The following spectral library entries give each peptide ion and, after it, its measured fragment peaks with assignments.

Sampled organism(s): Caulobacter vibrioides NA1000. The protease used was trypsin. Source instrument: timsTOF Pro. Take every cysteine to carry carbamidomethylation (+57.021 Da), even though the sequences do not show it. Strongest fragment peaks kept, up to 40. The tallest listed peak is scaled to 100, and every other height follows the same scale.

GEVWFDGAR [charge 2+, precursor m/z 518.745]
244.1151 3;
286.1380 6 b3+;
286.1522 3 y3-NH3+;
303.1773 12 y3+;
307.1626 3;
313.0349 3;
320.1233 3 internal FDG;
327.1507 2;
333.1899 3;
361.2018 3;
368.1667 6;
368.6732 4;
400.1911 3 y4-H2O+;
408.0087 3;
418.2051 20 y4+;
426.6919 6;
444.2068 4;
446.1245 3;
447.2523 3;
449.1832 3 internal WFD;
472.2200 3 b4+;
492.2278 4;
498.2959 3;
506.1559 3;
508.2349 3;
535.8075 4;
548.2752 3;
549.2470 4;
563.7775 4;
565.2485 3;
565.2733 77 y5+;
581.1858 3;
620.2935 3;
646.8566 3;
670.2204 4;
693.3189 2;
751.3528 100 y6+;
753.3835 3;
850.2969 3;
850.4208 21 y7+
Reliability: 99%

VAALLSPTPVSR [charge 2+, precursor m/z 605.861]
242.1498 8 b3+;
256.1633 8 internal AAL;
267.1812 3;
270.1451 3;
282.1857 3;
298.2122 7 internal ALL;
311.1654 16;
327.2392 11 a4+;
341.2530 3;
355.2318 16 b4+;
369.2484 12 internal AALL;
385.2440 4 internal ALLS;
385.2769 2;
393.7364 3;
397.2793 13;
420.2240 4;
423.2936 9;
424.2554 5;
440.3240 3 a5+;
441.3163 3;
442.2627 3;
451.2966 3;
458.2789 3 y4+;
468.3209 3 b5+;
469.3224 5;
476.2868 2 y9-H2O++;
486.3156 3;
500.7272 3;
537.3465 5 b6-H2O+;
550.8068 4;
555.3430 9 b6+;
556.8248 2;
596.8595 10 precursor-H2O++;
656.3702 77 y6+;
743.4030 100 y7+;
856.4894 53 y8+;
901.5228 3;
969.5652 9 y9+;
1022.6000 10 y10-H2O+;
1040.6200 4 y10+
Reliability: 99%

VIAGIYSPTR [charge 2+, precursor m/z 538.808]
242.1496 5 internal IAG;
267.1010 2;
286.2031 2;
287.1468 3;
317.1895 4;
326.1662 2;
341.2186 3 b4+;
346.1731 4;
346.1819 2;
356.1996 4 y3-NH3+;
366.6905 3;
368.7066 2 y6++;
374.2240 2;
415.2175 2;
426.3075 3;
443.2234 5 y4-NH3+;
460.2526 10 y4+;
489.2722 4 y9++;
499.2507 2;
540.7303 2;
601.2649 3;
608.3392 2;
610.3541 2;
618.2802 22;
623.3147 46 y5+;
623.3375 4;
624.3535 2;
646.3210 2;
731.3703 10;
736.3946 8 y6+;
793.3778 3;
793.4177 34 y7+;
793.4410 4;
832.3953 5;
832.4139 12;
832.4327 4;
864.4295 8;
864.4577 100 y8+;
865.4157 6;
977.5296 9 y9+
Reliability: 99%

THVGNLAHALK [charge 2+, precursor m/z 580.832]
209.1041 10 internal AH;
239.1053 16;
239.1134 18 b2+;
239.1220 15;
260.1927 10 y2+;
263.1464 15;
264.1410 9;
338.1825 66 b3+;
365.1961 13;
400.7140 11;
457.2601 8;
461.7779 8 y9++;
468.2942 12 y4+;
494.2887 13;
509.2421 9 b5+;
509.7747 10;
531.2941 9;
541.7986 19;
564.2812 20;
572.3090 16 precursor-NH3++;
572.3255 10;
592.3180 32;
635.3621 11;
649.3438 9;
663.3578 21;
676.3652 29;
677.3569 20;
693.3705 17 b7+;
694.3631 14;
695.3782 12;
794.4525 8;
801.4360 23;
823.4764 72 y8+;
830.4260 20 b8+;
834.4384 15;
901.4669 69 b9+;
922.5443 98 y9+;
1015.5411 27;
1059.6064 100 y10+;
1144.6350 22
Reliability: 99%